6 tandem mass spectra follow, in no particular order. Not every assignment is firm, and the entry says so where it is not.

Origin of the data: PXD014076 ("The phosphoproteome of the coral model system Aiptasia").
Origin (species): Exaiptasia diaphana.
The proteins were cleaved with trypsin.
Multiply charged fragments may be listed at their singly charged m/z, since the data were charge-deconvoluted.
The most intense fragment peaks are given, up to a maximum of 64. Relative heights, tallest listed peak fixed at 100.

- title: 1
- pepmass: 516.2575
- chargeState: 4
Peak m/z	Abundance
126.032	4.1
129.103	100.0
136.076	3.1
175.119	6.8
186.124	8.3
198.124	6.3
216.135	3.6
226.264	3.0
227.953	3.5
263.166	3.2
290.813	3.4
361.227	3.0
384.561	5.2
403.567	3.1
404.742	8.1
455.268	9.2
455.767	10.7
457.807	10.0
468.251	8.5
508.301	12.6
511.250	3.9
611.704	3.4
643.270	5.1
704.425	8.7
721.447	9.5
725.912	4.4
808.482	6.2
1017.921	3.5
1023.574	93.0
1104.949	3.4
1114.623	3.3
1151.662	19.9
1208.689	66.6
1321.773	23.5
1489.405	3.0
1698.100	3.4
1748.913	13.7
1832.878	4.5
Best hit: SKS[Phospho]NDELGKNTSPVPRPR
Confidence in the match: 65%
Alternative assignments: S[Phospho]KSNDELGKNTSPVPRPR (prob. 35%)
These differ only in where the modification sits.
Fragment ions under the best match: y1 at 175.119, internal-GK at 186.124, b2-H2O at 198.124, b2 at 216.135, y4(2+) at 263.166, y6(2+) at 361.227, y10(3+) at 384.561, y11(3+) at 403.567, y7(2+) at 404.742, y8(2+) at 455.268, y4-NH3 at 508.301, b6-H3PO4 at 643.270, y6-NH3 at 704.425, y6 at 721.447, y13(2+) at 725.912, y7 at 808.482, y9 at 1023.574, y10 at 1151.662, y11 at 1208.689, y12 at 1321.773, y16-H3PO4 at 1748.913

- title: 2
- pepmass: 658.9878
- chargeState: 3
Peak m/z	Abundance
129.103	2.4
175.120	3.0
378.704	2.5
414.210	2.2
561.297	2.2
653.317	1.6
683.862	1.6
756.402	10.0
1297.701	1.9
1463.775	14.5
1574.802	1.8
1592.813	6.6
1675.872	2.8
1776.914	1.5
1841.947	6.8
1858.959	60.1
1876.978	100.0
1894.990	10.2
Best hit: QREPS[Phospho]ASQVRPPNVSSR
Confidence in the match: 80%
Alternative assignments: QREPSAS[Phospho]QVRPPNVSSR (prob. 5%)
These differ only in where the modification sits.
Fragment ions under the best match: y1 at 175.120, y7(2+) at 378.704, b3 at 414.210, b10-H3PO4(2+) at 561.297, parent-NH3(3+) at 653.317, y13-H3PO4(2+) at 683.862, y7 at 756.402, y12 at 1297.701, y14-H3PO4 at 1463.775, y15-H3PO4 at 1592.813

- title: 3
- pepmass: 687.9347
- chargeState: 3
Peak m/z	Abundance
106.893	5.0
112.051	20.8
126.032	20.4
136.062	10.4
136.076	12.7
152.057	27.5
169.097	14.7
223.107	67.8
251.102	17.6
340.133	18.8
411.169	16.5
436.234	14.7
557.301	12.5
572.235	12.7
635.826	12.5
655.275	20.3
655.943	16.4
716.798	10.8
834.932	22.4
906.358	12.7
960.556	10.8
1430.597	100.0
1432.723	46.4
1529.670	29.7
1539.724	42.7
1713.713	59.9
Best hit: SYS[Phospho]DVGSDDDHMHLFEK
Confidence in the match: 45%
Alternative assignments: SYSDVGS[Phospho]DDDHMHLFEK (prob. 10%)
These differ only in where the modification sits.
Fragment ions under the best match: imm Y at 136.076, a2 at 223.107, b2 at 251.102, parent-H3PO4(3+) at 655.275, y15(2+) at 906.358, y12 at 1430.597, y13 at 1529.670, y15-H3PO4 at 1713.713

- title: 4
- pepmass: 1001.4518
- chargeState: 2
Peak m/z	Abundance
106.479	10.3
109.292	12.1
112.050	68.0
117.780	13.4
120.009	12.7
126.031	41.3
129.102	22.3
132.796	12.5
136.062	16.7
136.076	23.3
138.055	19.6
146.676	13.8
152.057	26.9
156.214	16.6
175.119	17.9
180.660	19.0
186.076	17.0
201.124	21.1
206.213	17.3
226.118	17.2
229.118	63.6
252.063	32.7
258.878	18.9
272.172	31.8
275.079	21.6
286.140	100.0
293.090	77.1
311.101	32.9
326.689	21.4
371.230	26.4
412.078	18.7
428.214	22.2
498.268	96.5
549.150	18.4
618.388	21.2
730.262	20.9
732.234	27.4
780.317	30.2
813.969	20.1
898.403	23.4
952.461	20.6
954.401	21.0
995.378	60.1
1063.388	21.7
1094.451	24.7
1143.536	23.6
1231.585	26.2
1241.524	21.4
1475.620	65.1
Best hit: VEGIQFSFVNSES[Phospho]PEPR
Confidence in the match: 90%
Alternative assignments: VEGIQFSFVNS[Phospho]ESPEPR (prob. 5%)
These differ only in where the modification sits.
Fragment ions under the best match: y1 at 175.119, a2 at 201.124, b2 at 229.118, y2 at 272.172, b3 at 286.140, internal-EGIQ at 428.214, y4 at 498.268, parent-H3PO4(2+) at 952.461, y8 at 995.378, y9 at 1094.451, y10-H3PO4 at 1143.536, y10 at 1241.524, y12 at 1475.620

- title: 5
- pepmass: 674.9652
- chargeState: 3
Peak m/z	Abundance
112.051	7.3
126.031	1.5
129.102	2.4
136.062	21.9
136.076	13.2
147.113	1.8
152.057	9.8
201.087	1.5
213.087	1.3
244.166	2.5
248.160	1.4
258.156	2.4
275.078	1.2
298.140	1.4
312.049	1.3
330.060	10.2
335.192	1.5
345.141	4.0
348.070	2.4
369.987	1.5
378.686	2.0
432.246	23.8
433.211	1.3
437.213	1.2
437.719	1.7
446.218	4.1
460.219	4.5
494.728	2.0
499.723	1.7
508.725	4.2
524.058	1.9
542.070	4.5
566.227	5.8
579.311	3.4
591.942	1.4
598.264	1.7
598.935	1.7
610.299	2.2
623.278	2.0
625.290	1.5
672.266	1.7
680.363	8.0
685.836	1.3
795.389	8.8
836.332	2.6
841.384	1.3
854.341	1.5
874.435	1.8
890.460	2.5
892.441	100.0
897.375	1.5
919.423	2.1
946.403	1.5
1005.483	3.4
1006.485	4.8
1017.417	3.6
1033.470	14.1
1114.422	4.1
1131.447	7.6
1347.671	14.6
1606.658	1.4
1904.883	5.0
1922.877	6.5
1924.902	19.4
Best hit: RTS[Phospho]KDADYNPDTFPSTK
Confidence in the match: 95%
Fragment ions: y1-H2O at 129.102, imm Y at 136.076, y1 at 147.113, internal-PD at 213.087, y2 at 248.160, b2 at 258.156, y3 at 335.192, b7-H3PO4(2+) at 378.686, y4 at 432.246, internal-TFPS at 433.211, y8-H2O(2+) at 437.719, b8-H3PO4(2+) at 460.219, b9(2+) at 566.227, y5 at 579.311, b11-H3PO4(2+) at 623.278, b11(2+) at 672.266, y6 at 680.363, y7 at 795.389, b7-H2O at 836.332, b7 at 854.341, y8-H2O at 874.435, y8 at 892.441, b8-H3PO4 at 919.423, y9 at 1006.485, b9-H3PO4 at 1033.470, b9-NH3 at 1114.422, b9 at 1131.447

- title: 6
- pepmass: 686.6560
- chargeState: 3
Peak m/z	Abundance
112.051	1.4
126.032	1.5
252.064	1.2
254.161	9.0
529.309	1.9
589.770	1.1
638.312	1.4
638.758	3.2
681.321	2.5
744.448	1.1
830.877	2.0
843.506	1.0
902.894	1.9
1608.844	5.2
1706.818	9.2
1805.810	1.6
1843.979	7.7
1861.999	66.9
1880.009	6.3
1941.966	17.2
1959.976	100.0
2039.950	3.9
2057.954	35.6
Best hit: RPGLS[Phospho]REGS[Phospho]DVSKPSVAR
Confidence in the match: 60%
Fragment ions: b2 at 254.161, y5 at 529.309, y8 at 843.506, y16(2+) at 902.894, y16-H3PO4 at 1706.818, parent at 2057.954